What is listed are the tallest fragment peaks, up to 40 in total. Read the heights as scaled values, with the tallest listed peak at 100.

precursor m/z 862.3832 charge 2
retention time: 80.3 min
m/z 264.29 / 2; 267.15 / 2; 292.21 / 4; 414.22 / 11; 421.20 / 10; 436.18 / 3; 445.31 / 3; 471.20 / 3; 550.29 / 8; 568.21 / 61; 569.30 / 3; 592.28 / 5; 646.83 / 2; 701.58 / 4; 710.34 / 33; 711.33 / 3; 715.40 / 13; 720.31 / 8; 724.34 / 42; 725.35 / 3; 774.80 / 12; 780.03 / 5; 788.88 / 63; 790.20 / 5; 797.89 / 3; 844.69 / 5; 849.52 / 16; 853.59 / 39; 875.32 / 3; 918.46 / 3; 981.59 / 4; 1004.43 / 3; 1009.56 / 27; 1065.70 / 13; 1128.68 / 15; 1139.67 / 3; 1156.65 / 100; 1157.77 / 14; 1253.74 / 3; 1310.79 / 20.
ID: [TMT6plex]-NTFQEC[Carbamidomethyl]FPGHEE
Conf.: near certain
Other possibilities: none
Calculated mass: 1722.7511 Da
Precursor mass error: +0.4 ppm
Explained intensity: 79%
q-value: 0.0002
Precursor neutral mass: 1722.752 Da
Order taken from the database: N1-T2
Ion assignments:
y3: 414.22
b2: 445.31
y4: 471.20
y5-18: 550.29
y5: 568.21
y5 isotope: 569.30
b3: 592.28
y6: 715.40
b10^2+: 724.34
b11^2+: 788.88
b5: 849.52
parent-18^2+: 853.59
y7: 875.32
a6: 981.59
y8: 1004.43
b6: 1009.56
a7: 1128.68
b7-17: 1139.67
b7: 1156.65
b7 isotope: 1157.77
b8: 1253.74
b9: 1310.79

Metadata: Source species: Paratrimastix pyriformis. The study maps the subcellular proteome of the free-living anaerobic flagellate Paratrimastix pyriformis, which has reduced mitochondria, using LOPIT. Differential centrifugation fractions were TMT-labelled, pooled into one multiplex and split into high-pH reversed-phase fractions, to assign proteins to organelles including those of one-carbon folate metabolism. Sample conditions: material: cells; tmt channels: differential centrifugation subcellular fractions (LOPIT). Digestion was done with trypsin. The peptide ions were fragmented by CID; the mass spectrometer was Orbitrap Fusion. The fragment scans are low resolution (about ±0.5 m/z).